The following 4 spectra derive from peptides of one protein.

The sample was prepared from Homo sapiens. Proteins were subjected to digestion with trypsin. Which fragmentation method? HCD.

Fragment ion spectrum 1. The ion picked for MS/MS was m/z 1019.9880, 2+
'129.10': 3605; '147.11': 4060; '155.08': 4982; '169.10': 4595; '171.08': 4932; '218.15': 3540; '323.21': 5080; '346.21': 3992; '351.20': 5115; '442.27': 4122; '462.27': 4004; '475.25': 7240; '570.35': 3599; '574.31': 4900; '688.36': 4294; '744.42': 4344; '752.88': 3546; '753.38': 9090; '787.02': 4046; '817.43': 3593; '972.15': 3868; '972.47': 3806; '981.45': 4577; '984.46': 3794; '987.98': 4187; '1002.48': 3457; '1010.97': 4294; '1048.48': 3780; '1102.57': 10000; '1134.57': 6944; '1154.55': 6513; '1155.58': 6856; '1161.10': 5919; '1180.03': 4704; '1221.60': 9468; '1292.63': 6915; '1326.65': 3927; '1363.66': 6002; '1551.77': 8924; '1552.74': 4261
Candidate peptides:
1. APATM(ox)STAASGTTMGLVEQAK	confident
Fragment assignments:
'129.10': 3605 y1-H2O; '147.11': 4060 y1; '155.08': 4982 ?; '169.10': 4595 b2; '171.08': 4932 ?; '218.15': 3540 y2; '323.21': 5080 ?; '346.21': 3992 y3; '351.20': 5115 ?; '442.27': 4122 ?; '462.27': 4004 ?; '475.25': 7240 y4; '570.35': 3599 ?; '574.31': 4900 y5; '688.36': 4294 ?; '744.42': 4344 y7; '752.88': 3546 ?; '753.38': 9090 ?; '787.02': 4046 ?; '817.43': 3593 ?; '972.15': 3868 ?; '972.47': 3806 ?; '981.45': 4577 ?; '984.46': 3794 y20^2; '987.98': 4187 ?; '1002.48': 3457 ?; '1010.97': 4294 precursor-H2O^2; '1048.48': 3780 ?; '1102.57': 10000 ?; '1134.57': 6944 y11; '1154.55': 6513 ?; '1155.58': 6856 ?; '1161.10': 5919 ?; '1180.03': 4704 ?; '1221.60': 9468 y12; '1292.63': 6915 y13; '1326.65': 3927 ?; '1363.66': 6002 y14; '1551.77': 8924 y16; '1552.74': 4261 ?

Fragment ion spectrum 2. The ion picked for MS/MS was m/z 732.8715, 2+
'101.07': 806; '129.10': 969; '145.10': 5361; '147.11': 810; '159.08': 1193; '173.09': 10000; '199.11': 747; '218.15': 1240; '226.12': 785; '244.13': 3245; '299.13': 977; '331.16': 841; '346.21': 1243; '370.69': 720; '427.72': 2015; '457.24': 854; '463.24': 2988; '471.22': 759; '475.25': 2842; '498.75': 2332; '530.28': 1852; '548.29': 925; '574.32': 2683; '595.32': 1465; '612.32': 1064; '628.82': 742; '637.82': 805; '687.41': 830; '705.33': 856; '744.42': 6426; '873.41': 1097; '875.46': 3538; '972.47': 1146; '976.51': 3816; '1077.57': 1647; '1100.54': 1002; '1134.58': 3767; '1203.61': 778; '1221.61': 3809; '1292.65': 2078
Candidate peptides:
1. TAASGTTMGLVEQAK	confident
Fragment assignments:
'101.07': 806 imm(Q); '129.10': 969 y1-H2O; '145.10': 5361 a2; '147.11': 810 y1; '159.08': 1193 internal-AS; '173.09': 10000 b2; '199.11': 747 ?; '218.15': 1240 y2; '226.12': 785 b3-H2O; '244.13': 3245 b3; '299.13': 977 ?; '331.16': 841 b4; '346.21': 1243 y3; '370.69': 720 ?; '427.72': 2015 ?; '457.24': 854 y4-H2O; '463.24': 2988 ?; '471.22': 759 b6-H2O; '475.25': 2842 y4; '498.75': 2332 ?; '530.28': 1852 y10-H2O^2; '548.29': 925 ?; '574.32': 2683 y5; '595.32': 1465 ?; '612.32': 1064 ?; '628.82': 742 ?; '637.82': 805 y13-H2O^2; '687.41': 830 y6; '705.33': 856 ?; '744.42': 6426 y7; '873.41': 1097 b10-H2O; '875.46': 3538 y8; '972.47': 1146 b11-H2O; '976.51': 3816 y9; '1077.57': 1647 y10; '1100.54': 1002 ?; '1134.58': 3767 y11; '1203.61': 778 y12-H2O; '1221.61': 3809 y12; '1292.65': 2078 y13

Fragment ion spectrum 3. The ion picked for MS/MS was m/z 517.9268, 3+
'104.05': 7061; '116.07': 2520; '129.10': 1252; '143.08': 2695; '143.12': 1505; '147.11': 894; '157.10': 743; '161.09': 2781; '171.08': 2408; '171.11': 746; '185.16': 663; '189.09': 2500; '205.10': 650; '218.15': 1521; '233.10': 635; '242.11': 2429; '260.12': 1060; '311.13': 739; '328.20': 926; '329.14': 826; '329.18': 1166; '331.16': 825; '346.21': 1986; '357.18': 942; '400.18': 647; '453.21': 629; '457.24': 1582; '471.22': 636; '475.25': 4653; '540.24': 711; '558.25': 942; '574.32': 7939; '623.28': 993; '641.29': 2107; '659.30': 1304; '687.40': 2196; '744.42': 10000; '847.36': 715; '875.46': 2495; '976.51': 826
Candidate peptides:
1. STAASGTTMGLVEQAK	confident
Fragment assignments:
'104.05': 7061 imm(M); '116.07': 2520 ?; '129.10': 1252 y1-H2O; '143.08': 2695 internal-AA; '143.12': 1505 internal-GL-CO; '147.11': 894 y1; '157.10': 743 ?; '161.09': 2781 a2; '171.08': 2408 b2-H2O; '171.11': 746 internal-GL; '185.16': 663 ?; '189.09': 2500 b2; '205.10': 650 internal-TM-CO; '218.15': 1521 y2; '233.10': 635 internal-TM; '242.11': 2429 b3-H2O; '260.12': 1060 b3; '311.13': 739 internal-EQA-H2O; '328.20': 926 y3-H2O; '329.14': 826 internal-EQA; '329.18': 1166 y3-NH3; '331.16': 825 b4; '346.21': 1986 y3; '357.18': 942 internal-VEQ; '400.18': 647 b5-H2O; '453.21': 629 ?; '457.24': 1582 y4-H2O; '471.22': 636 ?; '475.25': 4653 y4; '540.24': 711 ?; '558.25': 942 b7-H2O; '574.32': 7939 y5; '623.28': 993 ?; '641.29': 2107 ?; '659.30': 1304 b8-H2O; '687.40': 2196 y6; '744.42': 10000 y7; '847.36': 715 b10-H2O; '875.46': 2495 y8; '976.51': 826 y9

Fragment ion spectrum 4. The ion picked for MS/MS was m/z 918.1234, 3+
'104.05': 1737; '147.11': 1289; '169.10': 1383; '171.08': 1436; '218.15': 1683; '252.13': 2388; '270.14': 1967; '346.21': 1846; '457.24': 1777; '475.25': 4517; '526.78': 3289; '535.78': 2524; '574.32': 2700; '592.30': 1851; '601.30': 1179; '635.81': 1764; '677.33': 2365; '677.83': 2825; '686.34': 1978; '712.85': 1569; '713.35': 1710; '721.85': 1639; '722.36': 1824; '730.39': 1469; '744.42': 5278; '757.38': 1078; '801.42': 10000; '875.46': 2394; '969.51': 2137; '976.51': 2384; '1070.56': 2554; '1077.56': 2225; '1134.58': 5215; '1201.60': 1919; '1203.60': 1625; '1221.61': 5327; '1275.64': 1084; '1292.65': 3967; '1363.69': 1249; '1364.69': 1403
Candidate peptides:
1. SVGRQTTAPATMSTAASGTTMGLVEQAK	confident
Fragment assignments:
'104.05': 1737 imm(M); '147.11': 1289 y1; '169.10': 1383 b2-H2O; '171.08': 1436 ?; '218.15': 1683 y2; '252.13': 2388 internal-TAP-H2O; '270.14': 1967 internal-TAP; '346.21': 1846 y3; '457.24': 1777 y4-H2O; '475.25': 4517 y4; '526.78': 3289 b11-H2O^2; '535.78': 2524 b11^2; '574.32': 2700 y5; '592.30': 1851 b12-H2O^2; '601.30': 1179 b12^2; '635.81': 1764 b13-H2O^2; '677.33': 2365 ?; '677.83': 2825 ?; '686.34': 1978 b14-H2O^2; '712.85': 1569 ?; '713.35': 1710 b7-NH3; '721.85': 1639 b15-H2O^2; '722.36': 1824 b15-H2O^2 M+1; '730.39': 1469 b7; '744.42': 5278 y7; '757.38': 1078 ?; '801.42': 10000 b8; '875.46': 2394 y8; '969.51': 2137 b10; '976.51': 2384 y9; '1070.56': 2554 b11; '1077.56': 2225 y10; '1134.58': 5215 y11; '1201.60': 1919 b12; '1203.60': 1625 y12-H2O; '1221.61': 5327 y12; '1275.64': 1084 ?; '1292.65': 3967 y13; '1363.69': 1249 y14; '1364.69': 1403 y14 M+1

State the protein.
Calcium/calmodulin-dependent protein kinase type II subunit beta (CAMK2B, Q13554).

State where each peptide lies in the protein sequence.
SVGRQTTAPATMSTAASGTTMGLVEQAK (315-342), APATMSTAASGTTMGLVEQAK (322-342), STAASGTTMGLVEQAK (327-342), TAASGTTMGLVEQAK (328-342).

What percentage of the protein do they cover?
4% of the sequence (28 out of 666 residues).